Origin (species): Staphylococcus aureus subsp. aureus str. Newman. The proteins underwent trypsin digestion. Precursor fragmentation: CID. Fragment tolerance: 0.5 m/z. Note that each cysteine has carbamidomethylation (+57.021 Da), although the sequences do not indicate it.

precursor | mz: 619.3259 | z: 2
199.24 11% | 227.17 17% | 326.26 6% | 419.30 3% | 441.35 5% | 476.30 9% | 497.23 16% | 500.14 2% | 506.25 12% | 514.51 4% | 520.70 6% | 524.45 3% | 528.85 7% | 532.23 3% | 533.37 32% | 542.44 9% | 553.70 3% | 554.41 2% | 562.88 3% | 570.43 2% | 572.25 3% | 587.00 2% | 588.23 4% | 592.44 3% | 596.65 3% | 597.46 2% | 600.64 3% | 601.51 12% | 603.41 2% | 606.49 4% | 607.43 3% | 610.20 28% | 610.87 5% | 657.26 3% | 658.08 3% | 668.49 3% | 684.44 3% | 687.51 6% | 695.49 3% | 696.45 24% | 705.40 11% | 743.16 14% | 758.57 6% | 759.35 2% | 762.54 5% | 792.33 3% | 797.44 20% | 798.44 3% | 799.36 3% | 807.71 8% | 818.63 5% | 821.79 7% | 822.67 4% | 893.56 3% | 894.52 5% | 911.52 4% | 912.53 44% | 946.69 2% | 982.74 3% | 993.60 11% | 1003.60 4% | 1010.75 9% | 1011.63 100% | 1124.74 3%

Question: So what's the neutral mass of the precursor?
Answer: The calculation (m/z − 1.00728) × 2 returns 1236.637 Da.

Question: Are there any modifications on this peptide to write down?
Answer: Yes. Modification list: a heavy SILAC label on R11.

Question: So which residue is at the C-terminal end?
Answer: Arginine, R.

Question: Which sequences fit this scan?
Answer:
- IIVDTYGGYAR[+10.0083] [very strong, 99%]

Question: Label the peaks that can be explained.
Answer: 199.24 -> a2 | 227.17 -> b2 | 326.26 -> b3 | 419.30 -> y3 | 441.35 -> b4 | 476.30 -> y4 | 497.23 -> y9-H2O²⁺ | 506.25 -> y9²⁺ | 524.45 -> b5-H2O | 533.37 -> y5 | 542.44 -> b5 | 562.88 -> y10²⁺ | 610.20 -> prec-H2O²⁺ | 687.51 -> b6-H2O | 696.45 -> y6 | 705.40 -> b6 | 762.54 -> b7 | 797.44 -> y7 | 798.44 -> y7+i | 894.52 -> y8-H2O | 912.53 -> y8 | 993.60 -> y9-H2O | 1011.63 -> y9 | 1124.74 -> y10

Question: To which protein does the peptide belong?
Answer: S-adenosylmethionine synthase (metK, A6QHX0), residues 260 to 270.

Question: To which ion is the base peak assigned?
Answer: The identity of the m/z 1011.63 peak is y9: the last 9 residues (VDTYGGYAR), charge 1+.

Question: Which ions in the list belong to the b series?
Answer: b2, b3, b4, b5, b6 and b7.

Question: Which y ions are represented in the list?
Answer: y3, y4, y5, y6, y7, y8, y9 and y10.